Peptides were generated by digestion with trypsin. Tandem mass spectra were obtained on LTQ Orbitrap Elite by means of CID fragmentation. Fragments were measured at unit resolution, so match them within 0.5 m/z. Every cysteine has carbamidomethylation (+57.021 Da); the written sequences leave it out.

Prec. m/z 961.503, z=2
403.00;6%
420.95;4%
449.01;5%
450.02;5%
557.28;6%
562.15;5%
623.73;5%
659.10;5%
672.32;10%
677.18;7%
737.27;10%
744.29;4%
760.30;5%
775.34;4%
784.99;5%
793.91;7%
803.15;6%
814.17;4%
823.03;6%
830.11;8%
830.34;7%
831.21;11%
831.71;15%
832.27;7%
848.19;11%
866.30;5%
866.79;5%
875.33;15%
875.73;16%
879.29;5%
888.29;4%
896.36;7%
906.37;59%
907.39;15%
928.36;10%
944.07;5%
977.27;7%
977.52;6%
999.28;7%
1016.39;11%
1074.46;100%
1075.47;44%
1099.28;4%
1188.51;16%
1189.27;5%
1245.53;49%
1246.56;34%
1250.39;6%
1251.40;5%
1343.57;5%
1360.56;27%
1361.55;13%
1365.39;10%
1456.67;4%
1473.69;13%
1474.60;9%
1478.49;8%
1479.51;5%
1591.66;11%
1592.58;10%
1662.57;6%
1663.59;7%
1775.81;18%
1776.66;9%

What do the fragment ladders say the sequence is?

The precursor's neutral mass is 1920.991 Da, given m/z 961.503 and charge 2+.

Reading from the C-terminal end, the y series starts at water plus a proton (19.018):
y 557.28: +538.26 = a gap (residues unknown)
y 672.32: +115.04 = D
y 906.37: +234.05 = a gap that may be A + Y, or F + S, or H + P, or M(+15.99) + S (this step gives no order)
y 977.52: +71.15 = A
y 1074.46: +96.94 = P
y 1188.51: +114.05 = N
y 1245.53: +57.02 = G
y 1360.56: +115.03 = D
y 1473.69: +113.13 = L/I
Last y -> MH+ (whole peptide): 448.31 = a gap (residues unknown)

In the b series, reading runs from the N-terminus and begins at a proton (1.007):
b 449.01: +448.00 = a gap (residues unknown)
b 562.15: +113.14 = L/I
b 677.18: +115.03 = D
b 848.19: +171.01 = a gap that may be G + N (this step gives no order)
b 1016.39: +168.20 = a gap that may be A + P (this step gives no order)
b 1250.39: +234.00 = a gap that may be A + Y, or F + S, or H + P, or M(+15.99) + S (this step gives no order)
b 1365.39: +115.00 = D
b 1478.49: +113.10 = L/I
b 1591.66: +113.17 = L/I
b 1662.57: +70.91 = A
b 1775.81: +113.24 = L/I
MH+ minus water minus the last b ion: 128.18 = K/Q

So far the sequence reads [gap 448.00]LDGNPA[gap 234.00]DLLAL(K/Q), with masses in place of the unread parts. L = Leu or Ile.

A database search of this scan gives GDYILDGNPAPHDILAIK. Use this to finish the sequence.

- GDYI: calculated 448.196, observed 448.00
- PH: calculated 234.112, observed 234.00
Whole peptide: calculated 1920.995 Da, measured 1920.991.

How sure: 99%
Annotated peaks: 449.01 [b4], 557.28 [y5], 562.15 [b5], 659.10 [b6-H2O], 672.32 [y6], 677.18 [b6], 737.27 [y14^2], 793.91 [y15^2], 830.11 [b8-H2O], 831.21 [b8-NH3], 831.71 [b16^2], 848.19 [b8], 866.30 [y16-H2O^2], 875.73 [y16^2], 906.37 [y8], 907.39 [y8+i], 928.36 [b9-NH3], 977.52 [y9], 999.28 [b10-NH3], 1016.39 [b10], 1074.46 [y10], 1075.47 [y10+i], 1188.51 [y11], 1245.53 [y12], 1246.56 [y12+i], 1250.39 [b12], 1251.40 [b12+i], 1343.57 [y13-NH3], 1360.56 [y13], 1361.55 [y13+i], 1365.39 [b13], 1456.67 [y14-NH3], 1473.69 [y14], 1474.60 [y14+i], 1478.49 [b14], 1479.51 [b14+i], 1591.66 [b15], 1592.58 [b15+i], 1662.57 [b16], 1663.59 [b16+i], 1775.81 [b17], 1776.66 [b17+i]